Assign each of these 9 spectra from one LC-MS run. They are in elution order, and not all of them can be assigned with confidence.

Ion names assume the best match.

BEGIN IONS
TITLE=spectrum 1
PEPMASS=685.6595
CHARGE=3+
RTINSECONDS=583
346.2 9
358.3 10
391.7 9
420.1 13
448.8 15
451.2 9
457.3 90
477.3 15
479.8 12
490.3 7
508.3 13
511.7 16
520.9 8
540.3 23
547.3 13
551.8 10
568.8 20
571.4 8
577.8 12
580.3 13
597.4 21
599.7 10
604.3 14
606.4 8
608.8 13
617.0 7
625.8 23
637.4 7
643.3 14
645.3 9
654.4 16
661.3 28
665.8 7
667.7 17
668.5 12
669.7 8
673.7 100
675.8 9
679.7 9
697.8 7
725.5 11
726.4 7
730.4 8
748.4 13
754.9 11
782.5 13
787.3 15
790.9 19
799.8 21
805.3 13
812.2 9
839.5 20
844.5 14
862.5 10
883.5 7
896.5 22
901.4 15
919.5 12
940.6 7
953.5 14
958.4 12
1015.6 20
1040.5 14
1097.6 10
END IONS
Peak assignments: -
Top candidate: no confident match
Measured neutral mass: 2053.957 Da

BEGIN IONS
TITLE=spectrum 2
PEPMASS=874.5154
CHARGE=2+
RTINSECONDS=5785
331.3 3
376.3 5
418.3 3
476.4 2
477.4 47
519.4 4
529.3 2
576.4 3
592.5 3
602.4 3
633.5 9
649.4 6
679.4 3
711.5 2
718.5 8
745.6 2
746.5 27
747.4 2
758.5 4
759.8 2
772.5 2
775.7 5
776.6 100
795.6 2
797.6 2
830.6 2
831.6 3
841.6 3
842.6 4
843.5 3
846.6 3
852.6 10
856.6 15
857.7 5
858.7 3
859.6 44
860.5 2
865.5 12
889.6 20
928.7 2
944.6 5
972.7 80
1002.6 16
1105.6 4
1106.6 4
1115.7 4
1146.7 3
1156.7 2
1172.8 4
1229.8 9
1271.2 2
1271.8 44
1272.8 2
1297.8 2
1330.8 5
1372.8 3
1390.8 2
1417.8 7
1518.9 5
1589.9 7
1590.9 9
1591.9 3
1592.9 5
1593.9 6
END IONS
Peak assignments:
  331.3 b1+
  376.3 y1+
  418.3 b2+
  477.4 y2+
  519.4 b3+
  576.4 b4+
  592.5 y3+
  633.5 b5+
  679.4 y4+
  718.5 a6+
  746.5 b6+
  747.4 b6+ 13C
  758.5 y5-H2O+
  776.6 y5+
  831.6 a7+
  841.6 b7-H2O+
  842.6 b7-NH3+
  859.6 b7+
  860.5 b7+ 13C
  865.5 prec-H2O++
  889.6 y6+
  944.6 a8+
  972.7 b8+
  1002.6 y7+
  1115.7 y8+
  1156.7 b10+
  1172.8 y9+
  1229.8 y10+
  1271.8 b11+
  1272.8 b11+ 13C
  1330.8 y11+
  1372.8 b12+
  1417.8 y12+
Top candidate: (tmt)-TSTGGLLLPSDTK(tmt) (very strong)
Mods: a TMT 6/10/11-plex tag on the N-terminus and a TMT 6/10/11-plex tag on K13
Calculated monoisotopic mass: 1747.0133 Da
Precursor error: +1.7 ppm
Protein: X-ray repair cross-complementing protein 6 (XRCC6, P12956)
Measured neutral mass: 1747.016 Da
Specificity: one end was not made by the enzyme
Residues whose order the peaks leave open: none

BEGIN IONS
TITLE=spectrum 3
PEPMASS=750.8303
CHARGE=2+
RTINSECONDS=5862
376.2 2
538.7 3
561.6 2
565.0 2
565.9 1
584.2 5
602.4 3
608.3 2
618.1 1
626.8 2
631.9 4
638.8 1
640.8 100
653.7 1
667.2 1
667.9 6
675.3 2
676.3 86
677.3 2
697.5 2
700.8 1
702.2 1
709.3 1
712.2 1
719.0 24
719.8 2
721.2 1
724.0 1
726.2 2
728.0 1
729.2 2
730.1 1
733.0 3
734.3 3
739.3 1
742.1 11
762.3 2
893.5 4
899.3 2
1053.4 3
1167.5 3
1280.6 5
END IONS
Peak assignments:
  602.4 b4+
  734.3 a5+
  742.1 prec-H2O++
  893.5 b6+
  1053.4 b7+
  1167.5 b8+
  1280.6 b9+
Top candidate: (tmt)-AATEC(cam)MC(cam)NLAM (strong)
Mods: a TMT 6/10/11-plex tag on the N-terminus, carbamidomethylation on C5 and carbamidomethylation on C7
Calculated monoisotopic mass: 1499.6444 Da
Precursor error: +1.1 ppm
Protein: Protein unc-45 homolog A (UNC45A, Q9H3U1)
Measured neutral mass: 1499.646 Da
Specificity: one end was not made by the enzyme
Residues whose order the peaks leave open: A1-E4, C5-M6, A10-M11

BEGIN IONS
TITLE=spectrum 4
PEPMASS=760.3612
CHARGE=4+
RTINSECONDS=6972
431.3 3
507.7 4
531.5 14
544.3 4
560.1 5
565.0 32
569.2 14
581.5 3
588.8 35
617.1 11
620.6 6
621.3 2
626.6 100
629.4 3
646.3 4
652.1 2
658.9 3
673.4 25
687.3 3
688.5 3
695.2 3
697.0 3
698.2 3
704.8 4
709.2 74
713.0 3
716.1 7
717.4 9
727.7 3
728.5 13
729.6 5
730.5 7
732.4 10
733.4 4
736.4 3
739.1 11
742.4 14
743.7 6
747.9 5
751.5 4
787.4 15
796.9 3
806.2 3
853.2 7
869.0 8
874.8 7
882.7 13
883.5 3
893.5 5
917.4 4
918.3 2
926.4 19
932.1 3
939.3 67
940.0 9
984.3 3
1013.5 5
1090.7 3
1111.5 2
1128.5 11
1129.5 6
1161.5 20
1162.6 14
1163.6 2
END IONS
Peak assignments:
  431.3 y3+
  588.8 b11++
  629.4 b5+
  732.4 y27+++
  917.4 y11+
  918.3 y11+ 13C
  1161.5 y13+
  1162.6 y13+ 13C
Top candidate: (tmt)-GGPMGRGGYGGGGSGGGGRGGFPSGGGGGGGQQR with an M+2 precursor (strong)
Mods: a TMT 6/10/11-plex tag on the N-terminus
Calculated monoisotopic mass: 3035.4080 Da
Protein: RNA-binding protein FUS (FUS, P35637)
Measured neutral mass: 3037.416 Da (M+2 peak)
Residues whose order the peaks leave open: G1-G5, R6-G7, G8-G11, G12-G21, F22-P23, S24-G31, Q32-R34

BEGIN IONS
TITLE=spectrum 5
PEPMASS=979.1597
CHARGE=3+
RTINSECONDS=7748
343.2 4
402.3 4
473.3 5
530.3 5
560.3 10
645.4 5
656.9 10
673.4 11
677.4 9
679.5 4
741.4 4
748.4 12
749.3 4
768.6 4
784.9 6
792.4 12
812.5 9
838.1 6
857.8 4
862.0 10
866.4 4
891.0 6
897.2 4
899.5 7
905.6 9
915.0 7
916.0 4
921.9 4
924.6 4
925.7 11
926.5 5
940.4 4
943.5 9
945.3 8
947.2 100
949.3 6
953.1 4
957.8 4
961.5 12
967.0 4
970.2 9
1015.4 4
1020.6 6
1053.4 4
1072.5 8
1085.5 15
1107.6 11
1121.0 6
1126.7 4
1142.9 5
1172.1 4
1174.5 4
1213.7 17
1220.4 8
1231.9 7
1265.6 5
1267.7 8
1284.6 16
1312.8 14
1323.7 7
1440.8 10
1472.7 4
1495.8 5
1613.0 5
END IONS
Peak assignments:
  343.2 b1+
  402.3 y3+
  473.3 y4+
  530.3 y5+
  656.9 b13++
  677.4 y6+
  741.4 b7+
  748.4 y14++
  792.4 y7+
  812.5 b8+ or y15++
  862.0 y16++
  899.5 b9+
  905.6 y8+
  915.0 b18++
  1020.6 y9+
  1072.5 b21++
  1085.5 b11+
  1107.6 y10+
  1213.7 b12+
  1267.7 b25++
  1312.8 b13+
  1323.7 y12+
  1440.8 b14+
  1495.8 y14+
  1613.0 b16+
Top candidate: (tmt)-IGVGGGAASSVQVQGDN(deam)TSDLDFGAVQR (strong)
Mods: a TMT 6/10/11-plex tag on the N-terminus and deamidation on N17
Calculated monoisotopic mass: 2934.4522 Da
Precursor error: +1.7 ppm
Protein: Phosphoribosylformylglycinamidine synthase (PFAS, O15067)
Measured neutral mass: 2934.457 Da
Residues whose order the peaks leave open: G2-A7, A8-S9, S10-V11, G15-D16, N17-T18, V26-R28

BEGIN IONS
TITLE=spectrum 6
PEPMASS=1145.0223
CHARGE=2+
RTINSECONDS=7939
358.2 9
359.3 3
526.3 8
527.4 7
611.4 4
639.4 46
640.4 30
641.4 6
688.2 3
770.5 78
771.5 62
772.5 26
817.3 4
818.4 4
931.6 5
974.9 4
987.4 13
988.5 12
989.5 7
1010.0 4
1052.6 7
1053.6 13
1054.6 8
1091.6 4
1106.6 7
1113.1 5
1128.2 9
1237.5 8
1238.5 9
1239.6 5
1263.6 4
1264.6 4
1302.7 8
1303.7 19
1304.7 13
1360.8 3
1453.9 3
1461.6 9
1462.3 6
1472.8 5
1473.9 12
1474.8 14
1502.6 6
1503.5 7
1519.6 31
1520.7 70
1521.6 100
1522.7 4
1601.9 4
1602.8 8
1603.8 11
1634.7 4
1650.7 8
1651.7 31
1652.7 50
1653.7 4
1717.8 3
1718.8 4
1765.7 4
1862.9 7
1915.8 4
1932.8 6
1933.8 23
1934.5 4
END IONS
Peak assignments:
  358.2 b1+
  359.3 b1+ 13C
  526.3 b3+
  611.4 a4+
  639.4 b4+
  688.2 y6+
  770.5 b5+
  817.3 y7+
  987.4 y9+
  1052.6 b8+
  1237.5 y11+
  1302.7 b10+
  1472.8 b12+
  1502.6 y14-NH3+
  1519.6 y14+
  1601.9 b13+
  1650.7 y15+
Top candidate: (tmt)-QPAIMPGQSYGLEDGSC(cam)SY (strong)
Mods: a TMT 6/10/11-plex tag on the N-terminus and carbamidomethylation on C17
Calculated monoisotopic mass: 2288.0292 Da
Precursor error: +0.4 ppm
Protein: Heterogeneous nuclear ribonucleoprotein L (HNRNPL, P14866)
Measured neutral mass: 2288.030 Da
Specificity: one end was not made by the enzyme
Residues whose order the peaks leave open: P2-A3, P6-Q8, S9-Y10, G11-L12, D14-Y19

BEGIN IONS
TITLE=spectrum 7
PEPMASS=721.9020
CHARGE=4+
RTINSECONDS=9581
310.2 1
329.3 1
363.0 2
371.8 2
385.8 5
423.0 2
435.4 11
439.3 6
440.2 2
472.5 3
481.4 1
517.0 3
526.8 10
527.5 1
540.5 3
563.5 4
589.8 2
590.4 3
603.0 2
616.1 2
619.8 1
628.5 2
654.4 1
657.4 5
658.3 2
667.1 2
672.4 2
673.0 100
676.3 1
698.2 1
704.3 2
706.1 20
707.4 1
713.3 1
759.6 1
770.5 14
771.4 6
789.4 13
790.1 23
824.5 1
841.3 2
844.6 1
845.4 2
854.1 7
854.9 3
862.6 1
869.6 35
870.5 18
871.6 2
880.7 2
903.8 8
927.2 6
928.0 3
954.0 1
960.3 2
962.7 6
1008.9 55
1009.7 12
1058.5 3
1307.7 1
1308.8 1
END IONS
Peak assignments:
  435.4 b6++
  472.5 y2-NH3+
  526.8 y12+++
  563.5 y8++
  603.0 y14+++
  657.4 b4+
  658.3 b4+ 13C
  673.0 y16+++
  706.1 y17+++
  770.5 b5+
  771.4 b5+ 13C
  789.4 y12++
  854.1 y13++
  869.6 b6+
  870.5 b6+ 13C
  903.8 y14++
  1008.9 y16++
  1058.5 y17++
Top candidate: (tmt)-QQNGIVPIVEPEILPDGDHDLK(tmt) (strong)
Mods: a TMT 6/10/11-plex tag on the N-terminus and a TMT 6/10/11-plex tag on K22
Calculated monoisotopic mass: 2883.5748 Da
Precursor error: +1.4 ppm
Measured neutral mass: 2883.579 Da
Specificity: one end was not made by the enzyme
Residues whose order the peaks leave open: Q1-G4, P7-I8, P11-L14, P15-K22

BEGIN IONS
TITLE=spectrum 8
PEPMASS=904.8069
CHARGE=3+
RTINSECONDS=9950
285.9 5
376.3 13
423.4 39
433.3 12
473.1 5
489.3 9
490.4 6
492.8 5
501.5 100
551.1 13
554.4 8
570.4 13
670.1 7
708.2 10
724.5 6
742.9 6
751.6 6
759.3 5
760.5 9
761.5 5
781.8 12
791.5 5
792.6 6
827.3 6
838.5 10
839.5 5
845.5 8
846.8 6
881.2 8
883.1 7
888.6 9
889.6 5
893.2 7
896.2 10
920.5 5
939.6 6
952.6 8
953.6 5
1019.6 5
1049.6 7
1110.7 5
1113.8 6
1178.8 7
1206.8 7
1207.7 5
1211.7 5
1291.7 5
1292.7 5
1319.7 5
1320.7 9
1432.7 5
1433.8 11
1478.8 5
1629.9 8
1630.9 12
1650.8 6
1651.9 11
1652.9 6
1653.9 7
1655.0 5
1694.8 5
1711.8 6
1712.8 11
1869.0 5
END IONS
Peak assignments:
  285.9 y3++
  376.3 y1+
  423.4 y5++
  433.3 y2+
  501.5 y11+++ or y7++
  551.1 y8++
  554.4 b4+
  570.4 y3+
  724.5 b6+
  751.6 y11++
  845.5 y5+
  881.2 y14++
  952.6 b8+
  953.6 b8+ 13C
  1110.7 b10+
  1211.7 b11+
  1320.7 y10-H2O+
  1433.8 a13+
  1711.8 b15+
Top candidate: (tmt)-GPAVGIDLGTTYSC(triox)VGVFQHGK(tmt) (strong)
Mods: a TMT 6/10/11-plex tag on the N-terminus, trioxidation on C14 and a TMT 6/10/11-plex tag on K22
Calculated monoisotopic mass: 2711.3994 Da
Precursor error: -0.2 ppm
Protein: Heat shock cognate 71 kDa protein (HSPA8, P11142)
Measured neutral mass: 2711.399 Da
Residues whose order the peaks leave open: G1-V4, G5-I6, D7-L8, G9-T10, Y12-C14, G16-V17, F18-Q19

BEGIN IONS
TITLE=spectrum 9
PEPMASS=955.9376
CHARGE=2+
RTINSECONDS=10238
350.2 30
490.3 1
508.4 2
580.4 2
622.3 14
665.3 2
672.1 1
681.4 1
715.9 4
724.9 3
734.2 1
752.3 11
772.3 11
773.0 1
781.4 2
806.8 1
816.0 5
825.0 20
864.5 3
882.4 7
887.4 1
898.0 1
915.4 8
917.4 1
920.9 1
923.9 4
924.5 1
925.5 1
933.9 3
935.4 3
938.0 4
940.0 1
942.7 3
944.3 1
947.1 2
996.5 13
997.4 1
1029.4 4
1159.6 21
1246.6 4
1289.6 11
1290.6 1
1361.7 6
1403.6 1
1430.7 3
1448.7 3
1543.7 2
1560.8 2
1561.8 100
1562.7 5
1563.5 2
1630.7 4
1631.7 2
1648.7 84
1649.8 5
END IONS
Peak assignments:
  350.2 y3+
  490.3 b2-H2O+
  622.3 b3+
  665.3 y6+
  752.3 y7+
  864.5 b5-H2O+
  882.4 b5+
  915.4 y8+
  996.5 b6+
  997.4 b6+ 13C
  1029.4 y9+
  1159.6 b7+
  1246.6 b8+
  1289.6 y11+
  1290.6 y11+ 13C
  1361.7 b9+
  1430.7 b10-H2O+
  1448.7 b10+
  1543.7 b11-H2O+
  1561.8 b11+
  1562.7 b11+ 13C
  1630.7 b12-H2O+
  1648.7 b12+
  1649.8 b12+ 13C
Top candidate: (tmt)-DYNPYNYSDSISPF (very strong)
Mods: a TMT 6/10/11-plex tag on the N-terminus
Calculated monoisotopic mass: 1909.8573 Da
Precursor error: +1.7 ppm
Protein: CLIP-associating protein 2 (CLASP2, O75122)
Measured neutral mass: 1909.861 Da
Specificity: one end was not made by the enzyme
Residues whose order the peaks leave open: D1-N3, P4-Y5, P13-F14

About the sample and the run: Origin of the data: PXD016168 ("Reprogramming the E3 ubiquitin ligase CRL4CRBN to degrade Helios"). Sample from Homo sapiens. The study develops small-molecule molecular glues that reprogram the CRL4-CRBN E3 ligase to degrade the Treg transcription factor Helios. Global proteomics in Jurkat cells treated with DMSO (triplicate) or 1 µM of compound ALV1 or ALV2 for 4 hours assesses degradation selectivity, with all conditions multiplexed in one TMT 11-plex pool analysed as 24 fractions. Digest: trypsin. Instrument = Orbitrap Fusion Lumos; fragmentation = CID. Fragments were measured at unit resolution, so match them within 0.5 m/z.